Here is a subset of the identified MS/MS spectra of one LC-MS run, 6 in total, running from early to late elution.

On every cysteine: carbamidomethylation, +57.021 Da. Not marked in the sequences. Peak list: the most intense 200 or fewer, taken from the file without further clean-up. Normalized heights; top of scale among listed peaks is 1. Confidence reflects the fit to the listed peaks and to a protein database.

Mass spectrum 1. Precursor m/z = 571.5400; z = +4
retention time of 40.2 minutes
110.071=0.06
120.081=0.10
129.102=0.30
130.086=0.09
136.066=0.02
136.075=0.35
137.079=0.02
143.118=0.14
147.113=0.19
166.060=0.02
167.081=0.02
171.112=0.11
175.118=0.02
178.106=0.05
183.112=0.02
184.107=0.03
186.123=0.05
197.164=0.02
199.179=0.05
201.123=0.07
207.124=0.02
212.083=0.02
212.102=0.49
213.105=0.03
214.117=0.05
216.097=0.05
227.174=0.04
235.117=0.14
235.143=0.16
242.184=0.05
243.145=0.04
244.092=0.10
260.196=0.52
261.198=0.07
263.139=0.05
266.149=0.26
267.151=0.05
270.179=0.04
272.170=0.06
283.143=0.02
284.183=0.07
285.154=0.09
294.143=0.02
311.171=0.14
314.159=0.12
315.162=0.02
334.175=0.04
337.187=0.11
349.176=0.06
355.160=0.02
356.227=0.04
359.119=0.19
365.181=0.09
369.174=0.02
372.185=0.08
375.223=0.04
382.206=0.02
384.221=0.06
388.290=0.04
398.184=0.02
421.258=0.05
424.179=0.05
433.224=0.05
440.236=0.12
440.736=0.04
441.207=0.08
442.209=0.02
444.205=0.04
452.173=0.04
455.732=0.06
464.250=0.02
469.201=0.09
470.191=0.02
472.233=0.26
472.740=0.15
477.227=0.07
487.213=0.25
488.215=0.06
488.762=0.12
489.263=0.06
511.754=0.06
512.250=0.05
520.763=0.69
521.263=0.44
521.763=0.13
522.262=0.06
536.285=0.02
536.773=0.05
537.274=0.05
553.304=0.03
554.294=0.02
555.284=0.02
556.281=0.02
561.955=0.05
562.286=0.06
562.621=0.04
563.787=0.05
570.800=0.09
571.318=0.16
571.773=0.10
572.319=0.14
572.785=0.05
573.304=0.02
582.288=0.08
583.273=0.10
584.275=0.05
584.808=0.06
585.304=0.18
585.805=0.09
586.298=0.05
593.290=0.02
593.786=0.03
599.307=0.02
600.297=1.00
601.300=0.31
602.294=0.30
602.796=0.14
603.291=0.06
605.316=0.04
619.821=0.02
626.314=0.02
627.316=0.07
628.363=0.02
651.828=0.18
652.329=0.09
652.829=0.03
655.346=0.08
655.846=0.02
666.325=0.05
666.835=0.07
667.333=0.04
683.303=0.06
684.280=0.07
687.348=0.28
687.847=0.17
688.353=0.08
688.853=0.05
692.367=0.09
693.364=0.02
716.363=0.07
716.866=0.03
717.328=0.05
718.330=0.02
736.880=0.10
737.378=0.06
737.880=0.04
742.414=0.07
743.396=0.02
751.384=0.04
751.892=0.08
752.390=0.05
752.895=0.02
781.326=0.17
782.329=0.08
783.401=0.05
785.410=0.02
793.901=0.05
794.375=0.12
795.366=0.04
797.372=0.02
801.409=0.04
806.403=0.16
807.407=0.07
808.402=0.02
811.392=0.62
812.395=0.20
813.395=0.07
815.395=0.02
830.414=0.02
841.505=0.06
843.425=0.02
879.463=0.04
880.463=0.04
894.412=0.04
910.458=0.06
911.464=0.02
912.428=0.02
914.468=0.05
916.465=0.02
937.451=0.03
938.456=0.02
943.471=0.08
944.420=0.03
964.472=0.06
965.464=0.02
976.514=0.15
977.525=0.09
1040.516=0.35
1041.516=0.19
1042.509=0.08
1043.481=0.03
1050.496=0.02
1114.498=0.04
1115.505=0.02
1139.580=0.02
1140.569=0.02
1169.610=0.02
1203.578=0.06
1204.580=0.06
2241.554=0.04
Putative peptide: KNEDIPNVAVYPHNGM[Oxidation]IDLK 99%
Theoretical neutral mass: 2282.1365 Da
Stretches of unproven order: K1-N2, G15-I17
Fragment annotation: 110.071 [immonium H]; 129.102 [y1-H2O]; 130.086 [y1-NH3]; 136.075 [immonium Y]; 137.079 [immonium Y iso1]; 143.118 [int VA-CO]; 147.113 [y1]; 171.112 [int VA]; 184.107 [int PN-CO]; 186.123 [int NV-CO]; 207.124 [int PH-CO]; 212.102 [int PN]; 213.105 [int PN iso1]; 214.117 [int NV]; 216.097 [int NE-CO]; 235.117 [int PH]; 235.143 [int VY-CO]; 242.184 [y2-H2O]; 243.145 [b2]; 244.092 [int NE]; 260.196 [y2]; 261.198 [y2 iso1]; 263.139 [int VY]; 270.179 [int VAV]; 285.154 [int NVA]; 311.171 [int PNV]; 334.175 [int AVY]; 349.176 [b6++]; 355.160 [b3-NH3]; 359.119 [int NED]; 372.185 [b3]; 375.223 [y3]; 382.206 [int PNVA]; 384.221 [int NVAV]; 398.184 [int YPH]; 440.236 [y8-CH4SO++]; 440.736 [y8-CH4SO++ iso1]; 455.732 [b8++]; 469.201 [b4-H2O]; 470.191 [b4-NH3]; 472.233 [y8++]; 487.213 [b4]; 488.215 [b4 iso1]; 488.762 [y9-CH4SO++]; 489.263 [y9-CH4SO++ iso1]; 511.754 [y9-H2O++]; 512.250 [y9-NH3++]; 520.763 [y9++]; 521.263 [y9++ iso1]; 521.763 [y9++ iso2]; 522.262 [y9++ iso3]; 561.955 [y15+++]; 562.286 [y15+++ iso1]; 562.621 [y15+++ iso2]; 582.288 [b5-H2O]; 583.273 [b5-NH3]; 584.275 [b5-NH3 iso1]; 593.290 [y10-H2O++]; 593.786 [y10-NH3++]; 600.297 [b5]; 601.300 [b5 iso1]; 602.294 [y10++]; 602.796 [y10++ iso1]; 628.363 [y6-CH4SO]; 651.828 [y11++]; 652.329 [y11++ iso1]; 652.829 [y11++ iso2]; 655.346 [y12-CH4SO++]; 655.846 [y12-CH4SO++ iso1]; 687.348 [y12++]; 687.847 [y12++ iso1]; 688.353 [y12++ iso2]; 688.853 [y12++ iso3]; 692.367 [y6]; 693.364 [y6 iso1]; 736.880 [y13++]; 737.378 [y13++ iso1]; 737.880 [y13++ iso2]; 783.401 [a7]; 793.901 [y14++]; 806.403 [y7]; 807.407 [y7 iso1]; 811.392 [b7]; 812.395 [b7 iso1]; 813.395 [b7 iso2]; 879.463 [y8-CH4SO]; 880.463 [y8-CH4SO iso1]; 910.458 [b8]; 911.464 [b8 iso1]; 943.471 [y8]; 964.472 [b9-NH3]; 976.514 [y9-CH4SO]; 977.525 [y9-CH4SO iso1]; 1040.516 [y9]; 1041.516 [y9 iso1]; 1139.580 [y10-CH4SO]; 1203.578 [y10]; 1204.580 [y10 iso1]

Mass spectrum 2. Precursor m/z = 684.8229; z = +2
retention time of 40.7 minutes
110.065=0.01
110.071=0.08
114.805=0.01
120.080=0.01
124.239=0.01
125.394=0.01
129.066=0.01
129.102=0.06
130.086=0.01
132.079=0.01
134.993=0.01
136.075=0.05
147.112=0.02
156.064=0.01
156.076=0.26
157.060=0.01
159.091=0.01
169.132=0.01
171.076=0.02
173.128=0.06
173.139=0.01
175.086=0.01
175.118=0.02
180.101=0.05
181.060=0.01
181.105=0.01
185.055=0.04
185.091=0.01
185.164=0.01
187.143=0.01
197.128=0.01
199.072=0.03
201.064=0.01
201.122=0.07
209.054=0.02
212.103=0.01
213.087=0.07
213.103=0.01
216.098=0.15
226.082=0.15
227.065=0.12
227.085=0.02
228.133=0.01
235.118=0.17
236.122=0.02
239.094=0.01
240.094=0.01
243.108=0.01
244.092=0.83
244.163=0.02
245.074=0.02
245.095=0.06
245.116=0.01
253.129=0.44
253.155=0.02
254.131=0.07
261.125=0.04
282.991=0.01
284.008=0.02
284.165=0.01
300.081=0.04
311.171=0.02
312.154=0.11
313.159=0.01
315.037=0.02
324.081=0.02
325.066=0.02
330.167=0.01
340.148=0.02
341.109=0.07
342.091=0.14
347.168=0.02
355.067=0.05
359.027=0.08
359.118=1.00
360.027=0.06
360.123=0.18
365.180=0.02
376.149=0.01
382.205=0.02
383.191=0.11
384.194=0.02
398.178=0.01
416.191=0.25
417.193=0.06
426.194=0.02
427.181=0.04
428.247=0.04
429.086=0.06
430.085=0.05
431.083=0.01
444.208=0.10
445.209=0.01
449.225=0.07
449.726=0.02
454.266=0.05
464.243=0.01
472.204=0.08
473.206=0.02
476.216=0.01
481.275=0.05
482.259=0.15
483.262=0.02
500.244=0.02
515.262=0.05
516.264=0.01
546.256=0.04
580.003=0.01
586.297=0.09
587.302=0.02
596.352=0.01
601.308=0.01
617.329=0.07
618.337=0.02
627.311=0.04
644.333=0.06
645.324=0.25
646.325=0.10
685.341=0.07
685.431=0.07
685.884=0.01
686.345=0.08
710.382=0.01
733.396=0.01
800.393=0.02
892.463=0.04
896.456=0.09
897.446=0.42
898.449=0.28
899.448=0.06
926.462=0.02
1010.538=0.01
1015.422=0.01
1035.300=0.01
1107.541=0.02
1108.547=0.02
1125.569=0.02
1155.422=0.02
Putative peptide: NEDIPN[Deamidated]VAVYPH 99%
Theoretical neutral mass: 1367.6357 Da
Stretches of unproven order: N1-E2, N6-V7
Fragment annotation: 110.071 [immonium H]; 136.075 [immonium Y]; 156.076 [y1]; 185.091 [int PN[Deamidated]-CO]; 213.087 [int PN[Deamidated]]; 216.098 [a2]; 226.082 [b2-H2O]; 227.065 [b2-NH3]; 227.085 [b2-H2O iso1]; 235.118 [y2-H2O]; 236.122 [y2-H2O iso1]; 244.092 [b2]; 245.095 [b2 iso1]; 253.129 [y2]; 254.131 [y2 iso1]; 261.125 [int YP]; 312.154 [int PN[Deamidated]V]; 313.159 [int PN[Deamidated]V iso1]; 341.109 [b3-H2O]; 342.091 [b3-NH3]; 359.118 [b3]; 360.123 [b3 iso1]; 383.191 [int PN[Deamidated]VA]; 384.194 [int PN[Deamidated]VA iso1]; 416.191 [y3]; 417.193 [y3 iso1]; 444.208 [a4]; 445.209 [a4 iso1]; 449.225 [y8++]; 449.726 [y8++ iso1]; 472.204 [b4]; 473.206 [b4 iso1]; 482.259 [int PN[Deamidated]VAV]; 483.262 [int PN[Deamidated]VAV iso1]; 515.262 [y4]; 516.264 [y4 iso1]; 586.297 [y5]; 587.302 [y5 iso1]; 645.324 [int PN[Deamidated]VAVY]; 646.325 [int PN[Deamidated]VAVY iso1]; 800.393 [y7]; 897.446 [y8]; 898.449 [y8 iso1]; 899.448 [y8 iso2]; 1010.538 [y9]; 1107.541 [y10-H2O]; 1108.547 [y10-H2O iso1]

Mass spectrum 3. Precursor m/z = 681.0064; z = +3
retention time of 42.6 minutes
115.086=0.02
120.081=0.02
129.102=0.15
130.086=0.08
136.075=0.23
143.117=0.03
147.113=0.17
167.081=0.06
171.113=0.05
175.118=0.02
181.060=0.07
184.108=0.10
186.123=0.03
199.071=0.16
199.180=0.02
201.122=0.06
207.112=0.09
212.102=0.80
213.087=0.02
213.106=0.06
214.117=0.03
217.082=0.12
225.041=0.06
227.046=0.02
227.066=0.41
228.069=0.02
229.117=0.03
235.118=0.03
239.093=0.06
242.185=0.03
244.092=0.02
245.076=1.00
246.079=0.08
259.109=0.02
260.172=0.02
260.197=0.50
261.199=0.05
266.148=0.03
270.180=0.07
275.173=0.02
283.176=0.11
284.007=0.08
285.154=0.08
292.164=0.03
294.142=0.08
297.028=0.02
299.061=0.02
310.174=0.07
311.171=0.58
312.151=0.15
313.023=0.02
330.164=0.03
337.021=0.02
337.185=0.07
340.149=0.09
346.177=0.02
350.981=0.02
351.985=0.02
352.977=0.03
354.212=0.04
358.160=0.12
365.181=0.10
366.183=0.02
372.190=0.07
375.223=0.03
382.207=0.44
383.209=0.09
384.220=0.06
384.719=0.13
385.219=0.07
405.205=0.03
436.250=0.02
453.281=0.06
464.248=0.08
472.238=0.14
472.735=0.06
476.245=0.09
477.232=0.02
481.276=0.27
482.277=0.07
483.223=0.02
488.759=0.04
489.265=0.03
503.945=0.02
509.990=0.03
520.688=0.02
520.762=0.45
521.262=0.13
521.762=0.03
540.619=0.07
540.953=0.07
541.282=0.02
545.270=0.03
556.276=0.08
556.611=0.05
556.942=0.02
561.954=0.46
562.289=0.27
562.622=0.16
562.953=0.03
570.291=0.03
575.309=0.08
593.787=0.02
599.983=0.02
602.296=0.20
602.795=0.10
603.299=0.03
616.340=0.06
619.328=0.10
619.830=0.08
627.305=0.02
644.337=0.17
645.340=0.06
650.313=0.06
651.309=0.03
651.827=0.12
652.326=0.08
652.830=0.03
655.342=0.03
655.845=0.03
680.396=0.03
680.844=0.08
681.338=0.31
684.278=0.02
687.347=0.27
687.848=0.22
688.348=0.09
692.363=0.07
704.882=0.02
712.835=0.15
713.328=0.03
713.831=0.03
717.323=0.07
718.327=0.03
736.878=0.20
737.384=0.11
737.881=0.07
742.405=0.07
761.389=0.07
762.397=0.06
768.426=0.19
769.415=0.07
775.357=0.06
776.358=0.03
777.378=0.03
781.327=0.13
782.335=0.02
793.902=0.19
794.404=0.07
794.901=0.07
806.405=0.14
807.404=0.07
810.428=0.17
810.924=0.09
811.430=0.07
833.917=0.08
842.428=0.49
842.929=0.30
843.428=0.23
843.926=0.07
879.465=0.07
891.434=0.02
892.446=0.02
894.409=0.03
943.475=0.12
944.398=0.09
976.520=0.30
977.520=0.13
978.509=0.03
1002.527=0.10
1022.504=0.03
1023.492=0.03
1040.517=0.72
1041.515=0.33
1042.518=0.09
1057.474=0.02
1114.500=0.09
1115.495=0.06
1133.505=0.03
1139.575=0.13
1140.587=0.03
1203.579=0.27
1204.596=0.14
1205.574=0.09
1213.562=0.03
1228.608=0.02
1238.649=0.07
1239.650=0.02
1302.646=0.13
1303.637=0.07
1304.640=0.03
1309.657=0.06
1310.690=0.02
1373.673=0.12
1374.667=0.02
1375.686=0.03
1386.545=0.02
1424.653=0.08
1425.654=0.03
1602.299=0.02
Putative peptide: EDIPNVAVYPHNGM[Oxidation]IDLK 99%
Theoretical neutral mass: 2039.9986 Da
Stretches of unproven order: E1-D2, G13-I15
Fragment annotation: 129.102 [y1-H2O]; 130.086 [y1-NH3]; 136.075 [immonium Y]; 143.117 [int VA-CO]; 147.113 [y1]; 171.113 [int VA]; 184.108 [int PN-CO]; 186.123 [int NV-CO]; 201.122 [int DI-CO]; 212.102 [int PN]; 213.106 [int PN iso1]; 214.117 [int NV]; 217.082 [a2]; 227.066 [b2-H2O]; 228.069 [b2-H2O iso1]; 229.117 [int DI]; 235.118 [int PH]; 242.185 [y2-H2O]; 245.076 [b2]; 246.079 [b2 iso1]; 260.197 [y2]; 261.199 [y2 iso1]; 270.180 [int VAV]; 285.154 [int NVA]; 311.171 [int PNV]; 330.164 [a3]; 340.149 [b3-H2O]; 358.160 [b3]; 375.223 [y3]; 382.207 [int PNVA]; 383.209 [int PNVA iso1]; 384.220 [int NVAV]; 472.238 [y8++]; 472.735 [y8++ iso1]; 481.276 [int PNVAV]; 482.277 [int PNVAV iso1]; 520.762 [y9++]; 521.262 [y9++ iso1]; 521.762 [y9++ iso2]; 561.954 [y15+++]; 562.289 [y15+++ iso1]; 562.622 [y15+++ iso2]; 562.953 [y15+++ iso3]; 570.291 [y10-CH4SO++]; 593.787 [y10-NH3++]; 602.296 [y10++]; 602.795 [y10++ iso1]; 603.299 [y10++ iso2]; 619.830 [y11-CH4SO++]; 644.337 [int PNVAVY]; 645.340 [int PNVAVY iso1]; 650.313 [b6-H2O]; 651.827 [y11++]; 652.326 [y11++ iso1]; 652.830 [y11++ iso2]; 687.347 [y12++]; 687.848 [y12++ iso1]; 688.348 [y12++ iso2]; 692.363 [y6]; 704.882 [y13-CH4SO++]; 736.878 [y13++]; 737.384 [y13++ iso1]; 737.881 [y13++ iso2]; 742.405 [y7-CH4SO]; 793.902 [y14++]; 794.404 [y14++ iso1]; 794.901 [y14++ iso2]; 806.405 [y7]; 807.404 [y7 iso1]; 810.428 [y15-CH4SO++]; 810.924 [y15-CH4SO++ iso1]; 811.430 [y15-CH4SO++ iso2]; 833.917 [y15-NH3++]; 842.428 [y15++]; 842.929 [y15++ iso1]; 843.428 [y15++ iso2]; 843.926 [y15++ iso3]; 879.465 [y8-CH4SO]; 976.520 [y9-CH4SO]; 977.520 [y9-CH4SO iso1]; 1022.504 [y9-H2O]; 1023.492 [y9-NH3]; 1040.517 [y9]; 1041.515 [y9 iso1]; 1042.518 [y9 iso2]; 1139.575 [y10-CH4SO]; 1140.587 [y10-CH4SO iso1]; 1203.579 [y10]; 1238.649 [y11-CH4SO]; 1239.650 [y11-CH4SO iso1]; 1302.646 [y11]; 1373.673 [y12]; 1374.667 [y12 iso1]

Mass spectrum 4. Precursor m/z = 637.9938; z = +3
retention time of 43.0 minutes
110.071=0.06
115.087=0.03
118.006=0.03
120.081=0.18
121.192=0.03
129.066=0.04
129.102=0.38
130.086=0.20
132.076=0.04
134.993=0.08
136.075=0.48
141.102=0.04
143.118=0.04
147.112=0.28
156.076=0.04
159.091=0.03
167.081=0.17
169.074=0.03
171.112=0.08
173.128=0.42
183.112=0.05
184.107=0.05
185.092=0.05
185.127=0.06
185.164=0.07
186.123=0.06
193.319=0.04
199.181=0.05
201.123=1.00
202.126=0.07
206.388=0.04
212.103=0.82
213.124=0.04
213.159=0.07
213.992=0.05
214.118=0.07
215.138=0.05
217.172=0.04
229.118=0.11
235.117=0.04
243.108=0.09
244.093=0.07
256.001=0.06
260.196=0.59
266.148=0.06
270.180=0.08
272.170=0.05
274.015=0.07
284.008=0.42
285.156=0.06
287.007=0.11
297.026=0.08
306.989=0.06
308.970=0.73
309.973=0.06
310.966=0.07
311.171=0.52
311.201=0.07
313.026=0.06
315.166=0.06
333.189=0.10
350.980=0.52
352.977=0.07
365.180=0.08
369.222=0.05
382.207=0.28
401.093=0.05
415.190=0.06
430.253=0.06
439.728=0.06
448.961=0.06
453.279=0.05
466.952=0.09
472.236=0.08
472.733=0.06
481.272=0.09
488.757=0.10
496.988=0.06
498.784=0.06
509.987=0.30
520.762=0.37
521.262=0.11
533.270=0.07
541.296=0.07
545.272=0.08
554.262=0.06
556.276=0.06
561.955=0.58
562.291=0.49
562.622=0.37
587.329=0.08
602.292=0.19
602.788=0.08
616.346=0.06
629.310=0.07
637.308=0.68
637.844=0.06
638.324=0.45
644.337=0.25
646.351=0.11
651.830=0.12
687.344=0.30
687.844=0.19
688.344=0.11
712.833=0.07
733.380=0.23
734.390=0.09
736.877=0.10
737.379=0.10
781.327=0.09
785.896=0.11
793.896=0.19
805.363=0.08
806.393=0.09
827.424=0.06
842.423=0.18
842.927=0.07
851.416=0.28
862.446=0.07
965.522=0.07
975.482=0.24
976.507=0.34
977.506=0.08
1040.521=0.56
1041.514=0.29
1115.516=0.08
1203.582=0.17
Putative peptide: DIPNVAVYPHNGM[Oxidation]IDLK 99%
Theoretical neutral mass: 1910.9560 Da
Stretches of unproven order: D1-I2, H10-M13, I14-D15
Fragment annotation: 110.071 [immonium H]; 129.102 [y1-H2O]; 130.086 [y1-NH3]; 136.075 [immonium Y]; 147.112 [y1]; 201.123 [a2]; 202.126 [a2 iso1]; 229.118 [b2]; 260.196 [y2]; 270.180 [int VAV]; 285.156 [int NVA]; 311.171 [int PNV]; 382.207 [int PNVA]; 472.236 [y8++]; 472.733 [y8++ iso1]; 481.272 [int PNVAV]; 520.762 [y9++]; 521.262 [y9++ iso1]; 545.272 [b10-NH3++]; 561.955 [y15+++]; 562.291 [y15+++ iso1]; 562.622 [y15+++ iso2]; 602.292 [y10++]; 602.788 [y10++ iso1]; 644.337 [int PNVAVY]; 651.830 [y11++]; 687.344 [y12++]; 687.844 [y12++ iso1]; 688.344 [y12++ iso2]; 712.833 [b13++]; 736.877 [y13++]; 737.379 [y13++ iso1]; 793.896 [y14++]; 842.423 [y15++]; 842.927 [y15++ iso1]; 1040.521 [y9]; 1203.582 [y10]

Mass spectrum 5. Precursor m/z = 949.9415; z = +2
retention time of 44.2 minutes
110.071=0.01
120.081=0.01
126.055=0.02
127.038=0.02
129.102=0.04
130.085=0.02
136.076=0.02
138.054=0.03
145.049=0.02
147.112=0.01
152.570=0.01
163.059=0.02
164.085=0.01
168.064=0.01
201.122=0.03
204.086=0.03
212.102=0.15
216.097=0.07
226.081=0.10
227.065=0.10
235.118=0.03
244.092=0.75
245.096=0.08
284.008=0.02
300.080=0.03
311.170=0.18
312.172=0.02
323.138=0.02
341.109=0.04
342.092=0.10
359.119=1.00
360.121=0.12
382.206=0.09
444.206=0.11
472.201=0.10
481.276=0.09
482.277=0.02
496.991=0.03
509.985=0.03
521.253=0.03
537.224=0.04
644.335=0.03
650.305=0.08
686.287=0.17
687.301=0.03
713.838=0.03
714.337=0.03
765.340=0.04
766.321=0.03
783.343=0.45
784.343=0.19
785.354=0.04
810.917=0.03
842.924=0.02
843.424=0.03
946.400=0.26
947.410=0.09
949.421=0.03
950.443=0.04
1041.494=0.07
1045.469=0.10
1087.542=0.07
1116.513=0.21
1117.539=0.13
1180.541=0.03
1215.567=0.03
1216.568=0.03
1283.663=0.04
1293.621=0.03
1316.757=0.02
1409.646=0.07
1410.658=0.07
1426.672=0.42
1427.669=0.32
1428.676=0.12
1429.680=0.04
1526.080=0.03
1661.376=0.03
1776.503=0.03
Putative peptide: NEDIPNVAVYPHNGMID via the M+1 peak 90%
Theoretical neutral mass: 1896.8676 Da
Stretches of unproven order: N1-E2, P5-N6, H12-D17
Fragment annotation: 110.071 [immonium H]; 136.076 [immonium Y]; 212.102 [int PN]; 216.097 [a2]; 226.081 [b2-H2O]; 227.065 [b2-NH3]; 235.118 [int PH]; 244.092 [b2]; 245.096 [b2 iso1]; 311.170 [int PNV]; 312.172 [int PNV iso1]; 341.109 [b3-H2O]; 342.092 [b3-NH3]; 359.119 [b3]; 360.121 [b3 iso1]; 382.206 [int PNVA]; 444.206 [a4]; 472.201 [b4]; 481.276 [int PNVAV]; 482.277 [int PNVAV iso1]; 537.224 [int PHNGM]; 644.335 [int PNVAVY]; 650.305 [int PHNGMI]; 686.287 [y6]; 713.838 [y13++]; 714.337 [y13++ iso1]; 765.340 [b7-NH3]; 766.321 [y7-NH3]; 783.343 [y7]; 784.343 [y7 iso1]; 946.400 [y8]; 947.410 [y8 iso1]; 1045.469 [y9]; 1116.513 [y10]; 1215.567 [y11]; 1216.568 [y11 iso1]; 1409.646 [y13-NH3]; 1410.658 [y13-NH3 iso1]; 1426.672 [y13]; 1427.669 [y13 iso1]; 1428.676 [y13 iso2]; 1429.680 [y13 iso3]

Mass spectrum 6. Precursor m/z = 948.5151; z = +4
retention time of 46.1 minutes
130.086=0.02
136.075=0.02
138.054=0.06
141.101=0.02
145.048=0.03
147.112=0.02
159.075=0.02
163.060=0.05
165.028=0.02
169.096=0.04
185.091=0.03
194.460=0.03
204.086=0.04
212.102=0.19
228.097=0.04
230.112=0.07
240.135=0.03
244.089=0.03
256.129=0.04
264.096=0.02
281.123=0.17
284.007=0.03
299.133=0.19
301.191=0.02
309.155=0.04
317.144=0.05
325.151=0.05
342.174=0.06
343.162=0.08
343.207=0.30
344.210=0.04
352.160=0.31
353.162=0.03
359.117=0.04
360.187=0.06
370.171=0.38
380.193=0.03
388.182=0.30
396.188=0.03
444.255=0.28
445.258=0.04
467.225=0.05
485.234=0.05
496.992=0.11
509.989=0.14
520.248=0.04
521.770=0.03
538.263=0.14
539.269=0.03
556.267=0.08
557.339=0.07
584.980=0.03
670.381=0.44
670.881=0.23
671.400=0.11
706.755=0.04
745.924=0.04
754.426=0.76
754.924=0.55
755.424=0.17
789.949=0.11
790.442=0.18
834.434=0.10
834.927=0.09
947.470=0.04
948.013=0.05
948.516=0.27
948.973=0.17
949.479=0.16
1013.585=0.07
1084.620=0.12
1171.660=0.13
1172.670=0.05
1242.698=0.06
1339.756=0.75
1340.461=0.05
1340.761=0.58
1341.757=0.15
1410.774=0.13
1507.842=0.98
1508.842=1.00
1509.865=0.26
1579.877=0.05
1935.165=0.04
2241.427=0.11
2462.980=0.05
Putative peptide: [Acetyl]-KISFQPAVAGIKGDKADKASASAPAPASATEILLTPAR 90%
Theoretical neutral mass: 3790.0629 Da
Stretches of unproven order: K1-G13, D14-S22, A25-P26, T30-L33, P36-R38
Fragment annotation: 141.101 [int PA-CO]; 159.075 [int AS]; 169.096 [int PA]; 212.102 [int ASA-H2O]; 230.112 [int ASA]; 240.135 [int APA]; 256.129 [int SAP]; 317.144 [int ASAS]; 343.207 [y3]; 344.210 [y3 iso1]; 444.255 [y4]; 445.258 [y4 iso1]; 557.339 [y5]; 670.381 [b13++]; 670.881 [b13++ iso1]; 745.924 [y15-NH3++]; 754.426 [y15++]; 754.924 [y15++ iso1]; 755.424 [y15++ iso2]; 789.949 [y16++]; 948.516 [prec++++]; 1013.585 [y9]; 1084.620 [y10]; 1171.660 [y11]; 1172.670 [y11 iso1]; 1242.698 [y12]; 1339.756 [b13]; 1340.761 [b13 iso1]; 1341.757 [b13 iso2]; 1410.774 [y14]; 1507.842 [y15]; 1508.842 [y15 iso1]

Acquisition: organism=Homo sapiens. These are HCD spectra.